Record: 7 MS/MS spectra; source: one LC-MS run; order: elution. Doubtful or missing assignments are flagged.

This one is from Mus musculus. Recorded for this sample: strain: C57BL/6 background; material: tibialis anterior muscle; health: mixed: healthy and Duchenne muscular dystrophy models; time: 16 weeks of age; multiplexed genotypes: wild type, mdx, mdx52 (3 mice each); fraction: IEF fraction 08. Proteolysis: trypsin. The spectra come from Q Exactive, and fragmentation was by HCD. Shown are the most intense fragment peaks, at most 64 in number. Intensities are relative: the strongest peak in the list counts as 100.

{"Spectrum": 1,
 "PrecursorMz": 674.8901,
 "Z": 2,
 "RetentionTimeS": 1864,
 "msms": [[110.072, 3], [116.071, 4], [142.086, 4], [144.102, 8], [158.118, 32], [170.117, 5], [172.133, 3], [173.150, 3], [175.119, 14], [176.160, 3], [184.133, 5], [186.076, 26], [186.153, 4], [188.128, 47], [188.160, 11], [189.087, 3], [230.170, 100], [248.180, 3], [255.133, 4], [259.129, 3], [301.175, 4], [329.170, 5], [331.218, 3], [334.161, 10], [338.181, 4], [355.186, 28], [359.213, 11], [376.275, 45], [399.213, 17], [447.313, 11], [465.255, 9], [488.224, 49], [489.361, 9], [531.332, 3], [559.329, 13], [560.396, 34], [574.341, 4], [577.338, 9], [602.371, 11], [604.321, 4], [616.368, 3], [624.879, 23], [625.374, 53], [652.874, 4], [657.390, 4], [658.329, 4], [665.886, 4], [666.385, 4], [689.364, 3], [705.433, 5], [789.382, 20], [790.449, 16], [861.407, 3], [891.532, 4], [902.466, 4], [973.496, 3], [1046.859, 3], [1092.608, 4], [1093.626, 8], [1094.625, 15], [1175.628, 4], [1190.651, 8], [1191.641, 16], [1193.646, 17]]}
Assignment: [TMT6plex]-TK[Succinyl]DDLAK[TMT6plex] (high)
Mods: a TMT 6/10/11-plex tag on the N-terminus, succinylation on K2 and a TMT 6/10/11-plex tag on K7; Calculated mass: 1347.7651 Da; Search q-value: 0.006
Ion assignments:
tag ion: 230.170
y1+: 376.275
y3+: 560.396
b4+: 789.382
y5+: 790.449
b2+: 559.329
y2+: 447.313
p-H2O++ 13C: 666.385
p-H2O++: 665.886
b5+: 902.466
b6+: 973.496
b1+: 331.218
a2+: 531.332

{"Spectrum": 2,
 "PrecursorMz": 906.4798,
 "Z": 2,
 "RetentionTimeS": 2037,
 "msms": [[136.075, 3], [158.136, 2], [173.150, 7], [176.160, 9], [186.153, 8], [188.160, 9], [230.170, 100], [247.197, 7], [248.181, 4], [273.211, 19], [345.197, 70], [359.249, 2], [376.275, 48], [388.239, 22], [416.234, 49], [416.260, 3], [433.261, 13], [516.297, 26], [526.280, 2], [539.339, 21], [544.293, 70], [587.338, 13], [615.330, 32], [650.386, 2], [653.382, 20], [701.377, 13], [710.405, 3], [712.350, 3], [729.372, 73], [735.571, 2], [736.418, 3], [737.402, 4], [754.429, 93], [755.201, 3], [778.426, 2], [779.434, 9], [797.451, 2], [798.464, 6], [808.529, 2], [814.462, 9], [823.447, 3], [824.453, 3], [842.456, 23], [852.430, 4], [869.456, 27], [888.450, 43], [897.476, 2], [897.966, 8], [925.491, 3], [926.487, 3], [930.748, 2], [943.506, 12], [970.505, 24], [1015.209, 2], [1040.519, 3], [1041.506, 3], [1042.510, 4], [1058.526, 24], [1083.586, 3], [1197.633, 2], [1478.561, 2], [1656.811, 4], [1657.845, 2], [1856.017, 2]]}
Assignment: [TMT6plex]-DAQANITN[Deamidated]TNYK[TMT6plex] (very high)
Mods: a TMT 6/10/11-plex tag on the N-terminus, deamidation on N8 and a TMT 6/10/11-plex tag on K12; Calculated mass: 1810.9467 Da; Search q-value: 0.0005
Ion assignments:
tag ion: 230.170
y4+: 754.429
b5+: 729.372
b1+: 345.197
b3+: 544.293
b2+: 416.234
y1+: 376.275
b4+: 615.330
y5+: 869.456
a3+: 516.297
b8+: 1058.526
y6+: 970.505
b6+: 842.456
a2+: 388.239
y2+: 539.339
y3+: 653.382
a5+: 701.377
a4+: 587.338
b7+: 943.506
a6+: 814.462
p-NH3++: 897.966
y5-NH3+: 852.430
y4-NH3+: 737.402
b8-NH3+ 13C: 1042.510
b8-NH3+: 1041.506
y7+: 1083.586
y4-H2O+: 736.418
b6-H2O+: 824.453
b8-H2O+: 1040.519
imm. Y: 136.075
b5-NH3+: 712.350
b7-H2O+: 925.491
y1-NH3+: 359.249
y8+: 1197.633
b3-H2O+: 526.280
p-H2O++: 897.476

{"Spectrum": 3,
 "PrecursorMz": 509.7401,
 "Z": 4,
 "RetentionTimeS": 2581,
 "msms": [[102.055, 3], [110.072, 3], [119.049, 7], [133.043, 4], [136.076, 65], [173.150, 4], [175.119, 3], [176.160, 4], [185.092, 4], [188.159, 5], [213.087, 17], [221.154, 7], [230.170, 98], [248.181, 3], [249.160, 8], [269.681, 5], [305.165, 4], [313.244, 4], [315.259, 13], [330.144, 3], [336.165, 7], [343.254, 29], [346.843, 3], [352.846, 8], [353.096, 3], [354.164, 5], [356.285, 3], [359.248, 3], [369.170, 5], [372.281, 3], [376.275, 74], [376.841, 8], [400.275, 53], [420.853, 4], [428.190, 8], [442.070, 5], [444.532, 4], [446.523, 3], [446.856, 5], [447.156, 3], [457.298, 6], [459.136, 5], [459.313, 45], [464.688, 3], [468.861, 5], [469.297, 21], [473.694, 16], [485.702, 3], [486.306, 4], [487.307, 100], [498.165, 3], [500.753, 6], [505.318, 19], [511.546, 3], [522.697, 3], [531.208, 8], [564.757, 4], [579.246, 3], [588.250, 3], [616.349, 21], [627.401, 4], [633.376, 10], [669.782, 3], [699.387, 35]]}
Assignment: [TMT6plex]-LGSPDYIDC[Carbamidomethyl]DQEK[TMT6plex] plus a calcium ion in place of two protons (+37.947 Da), site not determined (high)
Ion assignments:
b3+: 487.307
tag ion: 230.170
y1+: 376.275
imm. Y: 136.076
b2+: 400.275
a3+: 459.313
b5+: 699.387
b1+: 343.254
y3-NH3+: 616.349
b3-H2O+: 469.297
y2+: 505.318
PD internal: 213.087
a1+: 315.259
y3+: 633.376
y6++: 531.208
imm. C(cam): 133.043
SP internal: 185.092
y6-NH3++: 522.697
a2+: 372.281
imm. E: 102.055
y1-NH3+: 359.248

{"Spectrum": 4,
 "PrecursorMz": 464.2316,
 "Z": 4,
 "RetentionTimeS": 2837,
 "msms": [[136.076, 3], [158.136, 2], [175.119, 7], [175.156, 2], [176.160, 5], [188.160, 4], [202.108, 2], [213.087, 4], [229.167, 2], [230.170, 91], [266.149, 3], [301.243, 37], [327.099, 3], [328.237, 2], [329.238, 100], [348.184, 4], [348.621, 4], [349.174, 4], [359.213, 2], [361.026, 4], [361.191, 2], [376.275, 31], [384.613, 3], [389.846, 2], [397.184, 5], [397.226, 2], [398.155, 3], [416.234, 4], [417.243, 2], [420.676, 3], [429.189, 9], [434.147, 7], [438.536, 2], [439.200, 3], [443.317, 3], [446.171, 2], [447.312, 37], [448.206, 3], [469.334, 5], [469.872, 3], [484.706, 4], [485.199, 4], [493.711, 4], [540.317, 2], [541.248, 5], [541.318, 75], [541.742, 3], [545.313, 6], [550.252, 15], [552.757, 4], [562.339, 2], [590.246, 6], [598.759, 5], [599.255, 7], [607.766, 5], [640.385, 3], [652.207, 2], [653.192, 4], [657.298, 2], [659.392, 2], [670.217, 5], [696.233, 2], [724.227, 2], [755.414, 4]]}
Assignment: [TMT6plex]-VPDVDLEC[Carbamidomethyl]PDAK[TMT6plex], carrying a calcium ion in place of two protons (+37.947 Da) at an undetermined site (high)
Ion assignments:
b1+: 329.238
tag ion: 230.170
b3+: 541.318
y2+: 447.312
a1+: 301.243
y1+: 376.275
y7++: 550.252
y8-NH3++: 599.255
y3-NH3+: 545.313
y7-H2O++: 541.248
y8++: 607.766
y8-H2O++: 598.759
y6-H2O++: 484.706
y6++: 493.711
b5+: 755.414
y6-NH3++: 485.199
PD internal: 213.087
b4+: 640.385
y7-NH3++: 541.742
y4+: 659.392
y9++: 657.298
y3+: 562.339

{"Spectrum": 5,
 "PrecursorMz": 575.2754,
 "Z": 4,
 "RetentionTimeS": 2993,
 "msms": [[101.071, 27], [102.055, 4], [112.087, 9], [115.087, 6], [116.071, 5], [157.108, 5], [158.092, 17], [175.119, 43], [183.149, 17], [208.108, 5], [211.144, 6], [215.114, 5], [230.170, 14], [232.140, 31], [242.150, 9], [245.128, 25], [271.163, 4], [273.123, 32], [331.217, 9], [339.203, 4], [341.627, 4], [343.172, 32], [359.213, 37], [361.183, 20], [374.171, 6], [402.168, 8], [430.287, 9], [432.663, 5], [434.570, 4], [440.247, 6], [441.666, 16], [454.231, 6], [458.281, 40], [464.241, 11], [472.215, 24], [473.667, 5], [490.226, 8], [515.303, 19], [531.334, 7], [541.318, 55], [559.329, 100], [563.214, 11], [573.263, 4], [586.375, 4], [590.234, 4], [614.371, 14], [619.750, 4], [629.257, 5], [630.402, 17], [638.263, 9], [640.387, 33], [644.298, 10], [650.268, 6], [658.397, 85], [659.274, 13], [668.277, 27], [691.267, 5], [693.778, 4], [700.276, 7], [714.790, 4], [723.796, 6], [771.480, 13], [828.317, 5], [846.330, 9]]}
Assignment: [TMT6plex]-EVTVIQPLQDAEAM[Oxidation]EEGR with a calcium ion in place of two protons (+37.947 Da) (unlocalised) (high)
Ion assignments:
b3+: 559.329
b4+: 658.397
b3-H2O+: 541.318
y1+: 175.119
b2+: 458.281
b1+: 359.213
b4-H2O+: 640.387
y3-H2O+: 343.172
y2+: 232.140
y12-CH4SO++: 668.277
imm. Q: 101.071
y4-H2O+: 472.215
y3+: 361.183
y1-NH3+: 158.092
a4+: 630.402
PL-CO internal: 183.149
y8-CH4SO++: 441.666
tag ion: 230.170
b5+: 771.480
y6-CH4SO+: 644.298
a2+: 430.287
a1+: 331.217
imm. R-NH3: 112.087
IQ internal: 242.150
y4+: 490.226
a3+: 531.334
y12++: 700.276
PL internal: 211.144
PLQD internal: 454.231
y8++: 473.667
y6-NH3+: 691.267
y2-NH3+: 215.114
y1-H2O+: 157.108
y5-CH4SO+: 573.263
IQP internal: 339.203
imm. E: 102.055

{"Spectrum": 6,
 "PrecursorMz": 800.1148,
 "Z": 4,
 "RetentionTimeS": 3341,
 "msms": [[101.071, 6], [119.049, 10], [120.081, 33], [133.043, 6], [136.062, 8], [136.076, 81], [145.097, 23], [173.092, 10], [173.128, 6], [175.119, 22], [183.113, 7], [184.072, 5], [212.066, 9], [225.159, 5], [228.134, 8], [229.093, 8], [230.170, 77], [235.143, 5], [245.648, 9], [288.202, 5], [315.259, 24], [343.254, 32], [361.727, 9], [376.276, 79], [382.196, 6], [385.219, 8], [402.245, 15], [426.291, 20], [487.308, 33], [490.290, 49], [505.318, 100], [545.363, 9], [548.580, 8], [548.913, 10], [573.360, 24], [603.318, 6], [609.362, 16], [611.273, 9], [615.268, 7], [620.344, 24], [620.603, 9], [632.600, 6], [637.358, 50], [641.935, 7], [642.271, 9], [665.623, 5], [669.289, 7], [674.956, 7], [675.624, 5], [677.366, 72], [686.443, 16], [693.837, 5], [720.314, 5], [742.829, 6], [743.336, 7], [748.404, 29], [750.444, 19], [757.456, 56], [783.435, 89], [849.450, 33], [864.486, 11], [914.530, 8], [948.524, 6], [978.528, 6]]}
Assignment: [TMT6plex]-IM[Oxidation]FINNC[Carbamidomethyl]SLTDDSEYYVTAGDEK[TMT6plex] with a calcium ion in place of two protons (+37.947 Da) (unlocalised) (high)
Ion assignments:
y2+: 505.318
imm. Y: 136.076
y1+: 376.276
tag ion: 230.170
y4+: 677.366
b3+: 637.358
b2+: 490.290
imm. F: 120.081
y2-H2O+: 487.308
y6+: 849.450
b1+: 343.254
y5+: 748.404
b3-CH4SO+: 573.360
y3+: 620.344
a1+: 315.259
TA-CO internal: 145.097
b2-CH4SO+: 426.291
b4+: 750.444
a3+: 609.362
b4-CH4SO+: 686.443
b5+: 864.486
TA internal: 173.092
b6-CH4SO+: 914.530
NN internal: 229.093
IN internal: 228.134
imm. C(cam): 133.043
y7+: 948.524
b6+: 978.528
y3-NH3+: 603.318

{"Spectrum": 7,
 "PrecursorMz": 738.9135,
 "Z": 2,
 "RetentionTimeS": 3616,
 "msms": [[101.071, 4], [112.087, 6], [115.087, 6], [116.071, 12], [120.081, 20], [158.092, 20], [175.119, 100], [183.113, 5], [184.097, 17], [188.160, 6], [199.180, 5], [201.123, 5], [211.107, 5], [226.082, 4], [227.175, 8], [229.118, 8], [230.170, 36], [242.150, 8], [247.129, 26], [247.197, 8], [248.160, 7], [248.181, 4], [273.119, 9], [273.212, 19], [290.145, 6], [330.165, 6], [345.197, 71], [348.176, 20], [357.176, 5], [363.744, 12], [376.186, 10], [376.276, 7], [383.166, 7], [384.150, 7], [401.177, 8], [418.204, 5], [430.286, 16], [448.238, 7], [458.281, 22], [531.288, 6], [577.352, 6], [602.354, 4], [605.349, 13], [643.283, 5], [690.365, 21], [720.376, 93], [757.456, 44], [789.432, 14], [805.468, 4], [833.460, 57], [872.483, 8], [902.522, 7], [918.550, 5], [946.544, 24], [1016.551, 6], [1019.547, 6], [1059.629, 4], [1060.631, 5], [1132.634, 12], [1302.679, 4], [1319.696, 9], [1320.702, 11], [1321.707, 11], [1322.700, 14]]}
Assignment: [TMT6plex]-DLFDLIIQDR (moderate)
Ion assignments:
y1+: 175.119
b4+: 720.376
b1+: 345.197
b5+: 833.460
y6+: 757.456
tag ion: 230.170
b6+: 946.544
b2+: 458.281
imm. F: 120.081
y1-NH3+: 158.092
a2+: 430.286
b3+: 605.349
y9+: 1132.634
LFD internal: 376.186
y2-NH3+: 273.119
IQ internal: 242.150
y7+: 872.483
y3-NH3+: 401.177
DL internal: 229.118
LI internal: 227.175
y8+: 1019.547
imm. R-NH3: 112.087
y4+: 531.288
y2+: 290.145
a3+: 577.352
y3+: 418.204
LI-CO internal: 199.180
DL-CO internal: 201.123
a6+: 918.550
IQD internal: 357.176
b7+ 13C: 1060.631
b7+: 1059.629
a5+: 805.468
imm. Q: 101.071